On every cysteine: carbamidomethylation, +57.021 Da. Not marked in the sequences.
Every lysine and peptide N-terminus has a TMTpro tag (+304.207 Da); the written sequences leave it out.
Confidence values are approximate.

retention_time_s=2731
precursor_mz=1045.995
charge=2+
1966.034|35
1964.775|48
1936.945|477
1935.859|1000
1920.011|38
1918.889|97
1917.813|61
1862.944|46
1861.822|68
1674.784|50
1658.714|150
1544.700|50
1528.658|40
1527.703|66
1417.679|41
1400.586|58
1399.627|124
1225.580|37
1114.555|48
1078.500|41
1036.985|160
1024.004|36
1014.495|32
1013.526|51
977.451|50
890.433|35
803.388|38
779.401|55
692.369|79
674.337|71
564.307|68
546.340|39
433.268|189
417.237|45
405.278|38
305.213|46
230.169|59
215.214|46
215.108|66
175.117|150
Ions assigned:
ion	m/z
y1+ +R	175.117
y5+	674.337
y6+ +E	803.388
y7+ +S	890.433
y8+ +S	977.451
y9+ +T	1078.500
y10+ +F	1225.580
y12+ +SS	1399.627
y13+ +Q	1527.703
y14+ +M	1658.714
b1+ +Q	433.268
b2+ +M	564.307
b3+ +Q	692.369
b4+ +S	779.401
b7+ +SFT	1114.555
b10+ +SSE	1417.679
b12+ +QE	1674.784
a1+	405.278
precursor-H2O++	1036.985
whole tag	305.213
Likeliest peptide: QMQSSFTSSEQELER - near certain
PTMs: only the fixed ones | Molecular formula: C80[13C]7H140N22[15N]2O33S | Monoisotopic mass: 2089.9911 Da | Explained intensity: 39% | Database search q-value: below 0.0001 | Neutral mass: 2089.975 Da | Order not shown by the fragments: Q11-E12, L13-E14

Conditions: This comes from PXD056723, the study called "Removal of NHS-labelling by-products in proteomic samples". Organisms in this study: Homo sapiens and Bos taurus. Experimental condition: strain: Expi293; material: cell line tryptic peptides; treatment: Tris quench. The peptides result from digestion with trypsin. Tandem mass spectra were obtained on Orbitrap Ascend by means of HCD fragmentation.